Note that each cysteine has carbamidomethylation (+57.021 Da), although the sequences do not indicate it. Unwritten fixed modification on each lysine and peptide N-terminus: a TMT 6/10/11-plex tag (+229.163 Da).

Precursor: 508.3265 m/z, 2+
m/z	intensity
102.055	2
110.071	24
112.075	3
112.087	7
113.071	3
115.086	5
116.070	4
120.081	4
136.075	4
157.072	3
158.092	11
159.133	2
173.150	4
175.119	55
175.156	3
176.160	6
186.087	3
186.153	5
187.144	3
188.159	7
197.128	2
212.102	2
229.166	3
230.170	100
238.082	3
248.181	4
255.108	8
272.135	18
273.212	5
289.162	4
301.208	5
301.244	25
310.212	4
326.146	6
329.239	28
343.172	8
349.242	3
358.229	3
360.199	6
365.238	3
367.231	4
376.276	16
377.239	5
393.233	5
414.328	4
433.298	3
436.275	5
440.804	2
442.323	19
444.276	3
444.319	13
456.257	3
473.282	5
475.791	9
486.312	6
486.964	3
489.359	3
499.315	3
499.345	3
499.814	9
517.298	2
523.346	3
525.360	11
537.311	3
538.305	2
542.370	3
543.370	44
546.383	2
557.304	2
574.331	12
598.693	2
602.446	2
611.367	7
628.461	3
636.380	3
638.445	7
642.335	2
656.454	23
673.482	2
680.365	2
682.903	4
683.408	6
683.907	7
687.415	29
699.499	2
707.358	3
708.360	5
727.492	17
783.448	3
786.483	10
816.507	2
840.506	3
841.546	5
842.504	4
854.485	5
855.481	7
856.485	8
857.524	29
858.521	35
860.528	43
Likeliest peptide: VITIANR
Reliability: secure, 99%
Calculated monoisotopic mass: 1014.6389 Da; Explained intensity: 51%; Taxon: Rattus norvegicus; Observed mass: 1014.638 Da; Order not fixed by the main ion series: none
Peak labels:
112.087: imm R-NH3
158.092: y1-NH3
175.119: y1
230.170: tag ion
272.135: y2-NH3
289.162: y2
301.244: a1
329.239: b1
343.172: y3-NH3
360.199: y3
414.328: a2
442.323: b2
456.257: y4-NH3
473.282: y4
499.814: parent-NH3++
525.360: b3-H2O
543.370: b3
557.304: y5-NH3
574.331: y5
628.461: a4
638.445: b4-H2O
656.454: b4
687.415: y6
699.499: a5
727.492: b5

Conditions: Sample species: Rattus norvegicus. Experimental condition: strain: INS-1E; material: cell lysate; medium: Krebs-Ringer bicarbonate HEPES buffer; multiplexed conditions: high glucose 16.7 mM and low glucose 2.5 mM at 5, 30 and 60 min. The digest was prepared with trypsin. Measurements were performed with LTQ Orbitrap Elite as the instrument.